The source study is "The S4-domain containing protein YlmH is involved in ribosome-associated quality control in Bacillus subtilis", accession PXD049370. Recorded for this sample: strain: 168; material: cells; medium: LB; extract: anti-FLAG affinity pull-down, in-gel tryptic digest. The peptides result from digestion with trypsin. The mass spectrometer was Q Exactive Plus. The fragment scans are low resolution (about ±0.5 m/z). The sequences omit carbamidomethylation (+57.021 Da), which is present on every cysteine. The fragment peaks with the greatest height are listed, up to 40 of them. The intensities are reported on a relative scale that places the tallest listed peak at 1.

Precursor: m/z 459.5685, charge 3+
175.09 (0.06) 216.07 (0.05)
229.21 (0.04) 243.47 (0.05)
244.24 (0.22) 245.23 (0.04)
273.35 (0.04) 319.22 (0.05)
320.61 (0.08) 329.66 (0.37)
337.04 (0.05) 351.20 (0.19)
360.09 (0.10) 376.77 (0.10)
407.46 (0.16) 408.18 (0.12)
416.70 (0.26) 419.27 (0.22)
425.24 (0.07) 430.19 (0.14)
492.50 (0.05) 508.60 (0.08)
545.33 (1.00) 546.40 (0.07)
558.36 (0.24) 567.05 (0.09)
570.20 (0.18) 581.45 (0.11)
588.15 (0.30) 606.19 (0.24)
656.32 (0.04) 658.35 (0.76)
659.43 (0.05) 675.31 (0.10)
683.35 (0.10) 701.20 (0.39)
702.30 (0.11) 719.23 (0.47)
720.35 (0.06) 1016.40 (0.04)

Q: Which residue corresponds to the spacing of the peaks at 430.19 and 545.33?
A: Peak-to-peak difference 115.14; matches aspartate (D), residue mass 115.03.

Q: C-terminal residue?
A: Lysine [K].

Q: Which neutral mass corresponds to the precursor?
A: Take the m/z, subtract 1.00728, multiply what remains by 3, and you get 1375.684 Da.

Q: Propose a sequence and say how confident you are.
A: NTSESSLLDSVPK (99%)

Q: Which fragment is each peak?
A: 216.07 = b2, 244.24 = y2, 273.35 = y5^2, 320.61 = y6-18^2, 329.66 = y6^2, 351.20 = b7-18^2, 360.09 = b7^2, 416.70 = b8^2, 430.19 = y4, 508.60 = b10-18^2, 545.33 = y5, 546.40 = y5 M+1, 558.36 = b11-18^2, 567.05 = b11^2, 581.45 = y11^2, 588.15 = b6-18, 606.19 = b6, 658.35 = y6, 659.43 = y6 M+1, 701.20 = b7-18, 702.30 = b7-18 M+1, 719.23 = b7, 720.35 = b7 M+1, 1016.40 = b10-18